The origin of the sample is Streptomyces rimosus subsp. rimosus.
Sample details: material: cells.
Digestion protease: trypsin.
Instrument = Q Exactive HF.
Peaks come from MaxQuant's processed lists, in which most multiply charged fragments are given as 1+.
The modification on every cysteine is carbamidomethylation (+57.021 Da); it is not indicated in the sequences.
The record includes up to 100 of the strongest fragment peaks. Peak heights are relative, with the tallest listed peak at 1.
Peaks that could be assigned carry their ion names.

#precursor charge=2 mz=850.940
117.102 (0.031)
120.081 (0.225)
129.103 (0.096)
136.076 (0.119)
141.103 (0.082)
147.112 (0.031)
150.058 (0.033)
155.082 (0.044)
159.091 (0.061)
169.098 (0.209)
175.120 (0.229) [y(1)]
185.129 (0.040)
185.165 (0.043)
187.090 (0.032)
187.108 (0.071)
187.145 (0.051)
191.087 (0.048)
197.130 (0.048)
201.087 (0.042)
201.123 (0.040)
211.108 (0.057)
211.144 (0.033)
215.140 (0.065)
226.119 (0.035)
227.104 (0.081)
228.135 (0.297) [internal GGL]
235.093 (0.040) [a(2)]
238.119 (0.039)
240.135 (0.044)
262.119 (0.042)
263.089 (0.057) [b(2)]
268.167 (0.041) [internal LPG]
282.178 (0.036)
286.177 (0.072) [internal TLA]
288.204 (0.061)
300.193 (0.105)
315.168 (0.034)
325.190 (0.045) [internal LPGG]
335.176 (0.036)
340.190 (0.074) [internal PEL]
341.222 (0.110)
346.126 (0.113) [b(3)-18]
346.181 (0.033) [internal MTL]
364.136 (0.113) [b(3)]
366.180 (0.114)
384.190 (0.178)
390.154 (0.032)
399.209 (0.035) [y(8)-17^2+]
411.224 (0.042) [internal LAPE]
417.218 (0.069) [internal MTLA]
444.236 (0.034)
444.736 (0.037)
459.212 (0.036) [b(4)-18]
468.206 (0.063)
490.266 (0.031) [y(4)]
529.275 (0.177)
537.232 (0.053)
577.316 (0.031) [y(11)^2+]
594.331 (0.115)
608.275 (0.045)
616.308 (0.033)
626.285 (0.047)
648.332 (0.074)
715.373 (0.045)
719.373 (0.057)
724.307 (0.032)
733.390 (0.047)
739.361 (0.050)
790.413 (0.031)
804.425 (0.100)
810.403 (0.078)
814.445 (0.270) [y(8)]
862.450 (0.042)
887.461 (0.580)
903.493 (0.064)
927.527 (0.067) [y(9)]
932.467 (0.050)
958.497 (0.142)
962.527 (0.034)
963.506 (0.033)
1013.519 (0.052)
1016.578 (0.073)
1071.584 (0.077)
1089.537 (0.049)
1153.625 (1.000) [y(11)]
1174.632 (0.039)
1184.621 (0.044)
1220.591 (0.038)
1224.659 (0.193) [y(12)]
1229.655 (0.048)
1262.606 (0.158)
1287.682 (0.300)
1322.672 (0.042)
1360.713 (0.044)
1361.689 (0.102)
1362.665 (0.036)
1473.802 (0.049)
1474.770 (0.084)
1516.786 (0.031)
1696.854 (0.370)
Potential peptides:
- MMTLAPELPGGLESVR (confident)
Calculated mass: 1699.8637 Da
Share of listed intensity explained: 32%
Bonds covered: 8 of 15
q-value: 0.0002
Species: Streptomyces rimosus